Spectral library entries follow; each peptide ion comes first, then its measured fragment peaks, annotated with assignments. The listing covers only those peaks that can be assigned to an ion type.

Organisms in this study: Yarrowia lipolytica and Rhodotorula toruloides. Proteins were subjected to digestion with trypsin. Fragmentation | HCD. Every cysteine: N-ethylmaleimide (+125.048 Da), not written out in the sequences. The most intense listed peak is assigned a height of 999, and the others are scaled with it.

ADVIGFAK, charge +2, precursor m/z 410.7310
120.080 [103] (imm. F)
129.101 [190] (y1-18)
130.086 [80] (y1-17)
147.112 [156] (y1)
187.070 [243] (b2)
187.107 [268] (int(DV-28))
200.139 [80] (y2-18)
205.097 [40] (int(GF))
215.101 [63] (int(DV))
218.149 [169] (y2)
258.144 [363] (a3)
286.138 [91] (b3)
318.181 [93] (int(IGF))
365.216 [107] (y3)
389.215 [54] (int(IGFA))
422.239 [499] (y4)
535.323 [999] (y5)
634.392 [186] (y6)
749.418 [398] (y7)
Certainty: secure, 99%

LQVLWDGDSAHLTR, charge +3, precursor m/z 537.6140
159.092 [253] (imm. W)
175.119 [78] (y1)
185.165 [179] (int(VL-28))
213.160 [101] (int(VL))
225.123 [201] (b2-17)
242.150 [838] (b2)
272.176 [86] (int(LW-28))
276.167 [83] (y2)
300.171 [94] (int(LW))
302.114 [61] (int(WD))
341.219 [236] (b3)
342.694 [50] (y6(2+))
389.251 [91] (y3)
415.199 [48] (int(LWD))
428.718 [190] (y8(2+))
486.231 [281] (y9(2+))
526.310 [137] (y4)
531.939 [60] (precursor-17(3+))
570.267 [71] (y10-18(2+))
570.758 [401] (y10-17(2+))
579.271 [999] (y10(2+))
597.347 [57] (y5)
626.810 [43] (y11-18(2+))
635.813 [643] (y11(2+))
684.380 [157] (y6)
685.348 [593] (y12(2+))
740.376 [41] (y13-18(2+))
740.864 [186] (y13-17(2+))
749.376 [43] (y13(2+))
799.404 [69] (y7)
856.427 [396] (y8)
971.453 [700] (y9)
1157.532 [411] (y10)
Certainty: secure, 99%